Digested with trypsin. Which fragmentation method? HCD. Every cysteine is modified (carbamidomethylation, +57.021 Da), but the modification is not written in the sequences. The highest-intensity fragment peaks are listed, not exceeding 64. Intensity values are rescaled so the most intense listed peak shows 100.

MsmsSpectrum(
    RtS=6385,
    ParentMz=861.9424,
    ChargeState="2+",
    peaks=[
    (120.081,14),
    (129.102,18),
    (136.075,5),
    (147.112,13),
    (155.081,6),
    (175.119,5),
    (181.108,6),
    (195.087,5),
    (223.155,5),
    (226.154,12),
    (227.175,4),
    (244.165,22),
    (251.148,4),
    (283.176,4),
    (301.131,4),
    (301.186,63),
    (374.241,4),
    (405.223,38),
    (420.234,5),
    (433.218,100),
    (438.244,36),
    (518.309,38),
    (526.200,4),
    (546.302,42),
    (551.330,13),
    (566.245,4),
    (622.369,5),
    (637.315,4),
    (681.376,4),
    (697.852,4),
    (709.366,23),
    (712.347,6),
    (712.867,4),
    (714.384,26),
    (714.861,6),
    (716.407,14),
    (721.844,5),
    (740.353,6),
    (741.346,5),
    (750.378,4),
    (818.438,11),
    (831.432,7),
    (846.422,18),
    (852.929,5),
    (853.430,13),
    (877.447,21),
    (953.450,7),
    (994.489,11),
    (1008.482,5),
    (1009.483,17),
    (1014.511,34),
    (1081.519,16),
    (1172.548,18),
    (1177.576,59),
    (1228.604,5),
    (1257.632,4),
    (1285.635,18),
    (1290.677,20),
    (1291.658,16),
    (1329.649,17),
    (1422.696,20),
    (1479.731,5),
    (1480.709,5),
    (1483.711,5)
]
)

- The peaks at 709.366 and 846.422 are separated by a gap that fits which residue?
  A gap of 137.056 fits histidine (H), residue mass 137.059.

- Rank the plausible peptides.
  {"[-17.0265]-QLAHIYHYYIHGPK": "99%"}

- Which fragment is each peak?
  {"y1+": 147.112, "y2+": 244.165, "y3+": 301.186, "y4+": 438.244, "y5+": 551.330, "y6+": 714.384, "y7+": 877.447, "y8+": 1014.511, "y9+": 1177.576, "b4+": 433.218, "b5+": 546.302, "b6+": 709.366, "b7+": 846.422, "b8+": 1009.483, "b9+": 1172.548, "b10+": 1285.635, "b11+": 1422.696, "b12++": 740.353, "y1-H2O+": 129.102, "y2-H2O+": 226.154, "y3-H2O+": 283.176, "y4-H2O+": 420.234, "y10-NH3++": 637.315, "a4+": 405.223, "a5+": 518.309, "a10+": 1257.632, "p-H2O++": 852.929, "p-NH3++": 853.430, "internal GP": 155.081, "internal HG": 195.087, "internal HI-CO": 223.155, "internal HI": 251.148, "immonium Y": 136.075}

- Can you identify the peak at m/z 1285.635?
  m/z 1285.635 is assigned as b10+, that is, the first 10 residues (QLAHIYHYYI), charge 1+.

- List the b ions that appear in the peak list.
  b4, b5, b6, b7, b8, b9, b10, b11 and b12.